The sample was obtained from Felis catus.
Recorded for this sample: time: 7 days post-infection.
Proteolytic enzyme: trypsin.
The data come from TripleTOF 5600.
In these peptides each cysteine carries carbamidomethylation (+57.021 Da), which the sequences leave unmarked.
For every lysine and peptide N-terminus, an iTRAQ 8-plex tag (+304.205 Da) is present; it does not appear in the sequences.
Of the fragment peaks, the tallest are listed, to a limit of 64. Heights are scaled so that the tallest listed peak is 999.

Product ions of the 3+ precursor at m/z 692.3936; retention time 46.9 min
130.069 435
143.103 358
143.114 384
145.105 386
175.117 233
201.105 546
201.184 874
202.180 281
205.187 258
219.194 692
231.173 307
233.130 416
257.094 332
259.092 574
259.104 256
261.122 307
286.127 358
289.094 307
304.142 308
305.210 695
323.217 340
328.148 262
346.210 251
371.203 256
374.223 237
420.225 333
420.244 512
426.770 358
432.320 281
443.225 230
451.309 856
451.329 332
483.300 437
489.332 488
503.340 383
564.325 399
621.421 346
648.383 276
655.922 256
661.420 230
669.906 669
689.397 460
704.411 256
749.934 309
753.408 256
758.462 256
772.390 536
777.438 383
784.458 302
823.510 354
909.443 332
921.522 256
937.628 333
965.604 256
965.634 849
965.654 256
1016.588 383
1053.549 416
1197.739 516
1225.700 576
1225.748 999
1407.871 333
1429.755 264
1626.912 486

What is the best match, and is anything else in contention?
DKLPYICQFAIV
Probability correct: 0.99

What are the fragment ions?
y2 = 231.173 | b1 = 420.244 | b2²⁺ = 426.770 | b6²⁺ = 669.906 | b7²⁺ = 749.934 | a3 = 937.628 | b3 = 965.634 | b5 = 1225.748 | b8 = 1626.912

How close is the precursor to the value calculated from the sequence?
Calculated m/z: 692.3988; error: -7.5 ppm.

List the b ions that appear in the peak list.
b1, b2, b3, b5, b6, b7 and b8.

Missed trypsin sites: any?
Yes: after K2 (1 in all).

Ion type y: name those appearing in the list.
y2.